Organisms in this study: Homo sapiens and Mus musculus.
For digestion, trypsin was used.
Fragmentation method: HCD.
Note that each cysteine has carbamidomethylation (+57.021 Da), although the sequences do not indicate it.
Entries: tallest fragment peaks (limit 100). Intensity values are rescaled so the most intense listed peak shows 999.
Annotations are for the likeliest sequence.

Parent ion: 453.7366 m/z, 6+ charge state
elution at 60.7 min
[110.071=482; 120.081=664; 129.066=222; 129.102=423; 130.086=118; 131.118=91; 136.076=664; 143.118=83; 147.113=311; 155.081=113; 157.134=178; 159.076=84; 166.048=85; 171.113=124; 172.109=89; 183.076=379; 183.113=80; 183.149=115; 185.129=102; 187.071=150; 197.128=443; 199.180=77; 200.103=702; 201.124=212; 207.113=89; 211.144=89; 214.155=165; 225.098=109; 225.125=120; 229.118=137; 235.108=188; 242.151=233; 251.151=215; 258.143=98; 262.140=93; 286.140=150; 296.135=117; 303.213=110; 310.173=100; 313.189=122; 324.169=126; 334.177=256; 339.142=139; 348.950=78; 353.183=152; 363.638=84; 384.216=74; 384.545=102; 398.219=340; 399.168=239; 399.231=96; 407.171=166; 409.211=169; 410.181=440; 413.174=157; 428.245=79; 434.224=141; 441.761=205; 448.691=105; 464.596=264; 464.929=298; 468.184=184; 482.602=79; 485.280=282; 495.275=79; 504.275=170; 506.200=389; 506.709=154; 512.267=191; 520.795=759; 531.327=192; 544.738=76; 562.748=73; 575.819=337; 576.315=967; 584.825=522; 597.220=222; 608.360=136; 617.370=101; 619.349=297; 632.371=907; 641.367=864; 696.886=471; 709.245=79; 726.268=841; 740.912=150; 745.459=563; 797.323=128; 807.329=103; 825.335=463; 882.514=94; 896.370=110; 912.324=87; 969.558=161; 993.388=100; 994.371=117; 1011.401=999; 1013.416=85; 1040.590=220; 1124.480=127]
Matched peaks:
147.113 y1
303.213 y2
531.327 y4
632.371 y5
745.459 y6
882.514 y7
441.761 y7++
969.558 y8
485.280 y8++
1040.590 y9
520.795 y9++
584.825 y10++
641.367 y11++
740.912 y13++
339.142 b3
468.184 b4
597.220 b5
726.268 b6
363.638 b6++
825.335 b7
413.174 b7++
896.370 b8
448.691 b8++
1011.401 b9
506.200 b9++
1124.480 b10
562.748 b10++
129.102 y1-H2O
130.086 y1-NH3
575.819 y10-H2O++
576.315 y10-NH3++
696.886 y12-NH3++
709.245 b6-NH3
807.329 b7-H2O
993.388 b9-H2O
994.371 b9-NH3
143.118 internal-VA-CO
157.134 internal-LA-CO
159.076 internal-AS
171.113 internal-VA
172.109 internal-AQ-CO
183.113 internal-TV-H2O
185.129 internal-LA
187.071 internal-AD
200.103 internal-AQ
201.124 internal-TV
214.155 internal-QI-CO
225.098 internal-SH
229.118 internal-EV
242.151 internal-QI
251.151 internal-HI
286.140 internal-VAD
296.135 internal-ASH
313.189 internal-LAQ
110.071 immonium H
ID: SNHEEEVADLLAQIQASHITVERK (confidence 0.99)
Calculated mass: 2716.3780 Da
Explained intensity: 65%
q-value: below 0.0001
Precursor neutral mass: 2716.376 Da